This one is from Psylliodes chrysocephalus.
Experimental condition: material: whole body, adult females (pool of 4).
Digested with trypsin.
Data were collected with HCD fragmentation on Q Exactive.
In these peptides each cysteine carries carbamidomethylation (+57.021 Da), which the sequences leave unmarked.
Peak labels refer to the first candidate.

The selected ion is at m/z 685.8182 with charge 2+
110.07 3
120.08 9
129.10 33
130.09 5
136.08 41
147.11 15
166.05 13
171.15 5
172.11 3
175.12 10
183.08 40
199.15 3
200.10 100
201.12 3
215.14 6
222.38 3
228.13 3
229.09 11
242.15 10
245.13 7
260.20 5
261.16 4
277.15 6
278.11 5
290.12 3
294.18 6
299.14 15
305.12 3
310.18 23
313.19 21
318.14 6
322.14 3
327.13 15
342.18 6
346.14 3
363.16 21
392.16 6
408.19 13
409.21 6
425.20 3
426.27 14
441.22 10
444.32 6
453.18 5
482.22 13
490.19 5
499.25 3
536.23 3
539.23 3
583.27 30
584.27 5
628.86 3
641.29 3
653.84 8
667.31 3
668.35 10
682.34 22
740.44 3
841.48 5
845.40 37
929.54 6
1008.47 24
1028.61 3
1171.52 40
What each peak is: 147.11 [y_1]; 310.18 [y_2]; 425.20 [y_3]; 482.22 [y_4]; 583.27 [y_5]; 682.34 [y_6]; 845.40 [y_7]; 1008.47 [y_8]; 1171.52 [y_9]; 200.10 [b_2]; 363.16 [b_3]; 129.10 [y_1-H2O]; 130.09 [y_1-NH3]; 641.29 [y_10-H2O++]; 183.08 [b_2-NH3]; 346.14 [b_3-NH3]; 172.11 [a_2]; 201.12 [internal VT]; 299.14 [internal YY-CO]; 327.13 [internal YY]; 490.19 [internal YYY]; 136.08 [Imm-Y]
Sequence: AQYYYVTGDYK (near certain)
Monoisotopic mass: 1369.6190 Da
From protein: Glycoside hydrolase family protein 48 (PSYICH_LOCUS14187, A0A9P0DCZ3)
Position in protein: 446-456
Precursor neutral mass: 1369.622 Da
Residues whose order the peaks leave open: A1-Q2